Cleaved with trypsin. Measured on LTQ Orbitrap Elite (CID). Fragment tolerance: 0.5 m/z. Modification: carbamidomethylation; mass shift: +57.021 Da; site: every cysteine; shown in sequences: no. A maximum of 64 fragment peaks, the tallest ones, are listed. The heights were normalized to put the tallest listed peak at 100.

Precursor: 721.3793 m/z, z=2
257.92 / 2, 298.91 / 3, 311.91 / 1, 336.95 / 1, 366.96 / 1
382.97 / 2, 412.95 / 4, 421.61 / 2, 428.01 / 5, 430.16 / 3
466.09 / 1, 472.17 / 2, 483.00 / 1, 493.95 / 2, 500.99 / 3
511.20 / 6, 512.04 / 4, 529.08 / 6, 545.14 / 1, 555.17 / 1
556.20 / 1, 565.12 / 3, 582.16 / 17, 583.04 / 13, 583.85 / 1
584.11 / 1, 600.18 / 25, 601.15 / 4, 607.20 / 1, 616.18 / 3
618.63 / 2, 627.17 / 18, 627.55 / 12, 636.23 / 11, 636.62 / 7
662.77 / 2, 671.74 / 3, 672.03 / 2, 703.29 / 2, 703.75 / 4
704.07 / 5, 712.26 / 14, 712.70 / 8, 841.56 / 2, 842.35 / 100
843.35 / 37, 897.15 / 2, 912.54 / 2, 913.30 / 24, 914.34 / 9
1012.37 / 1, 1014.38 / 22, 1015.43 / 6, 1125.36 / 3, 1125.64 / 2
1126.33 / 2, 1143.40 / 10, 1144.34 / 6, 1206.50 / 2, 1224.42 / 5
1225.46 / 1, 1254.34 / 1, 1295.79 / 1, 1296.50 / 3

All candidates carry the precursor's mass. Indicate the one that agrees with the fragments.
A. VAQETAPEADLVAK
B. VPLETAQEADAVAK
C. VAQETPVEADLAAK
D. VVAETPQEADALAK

Result: A, VAQETAPEADLVAK.

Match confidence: 0.99
What each peak is:
430.16: y4
545.14: y5
616.18: y6
842.35: y8
913.30: y9
1014.38: y10
1143.40: y11
636.23: y12(2+)
671.74: y13(2+)
428.01: b4
529.08: b5
600.18: b6
1125.36: b11
1224.42: b12
627.17: y12-18(2+)
511.20: b5-18
582.16: b6-18
1206.50: b12-18
712.26: precursor-18(2+)
601.15: b6 iso1
843.35: y8 iso1
914.34: y9 iso1
1015.43: y10 iso1
1144.34: y11 iso1
1225.46: b12 iso1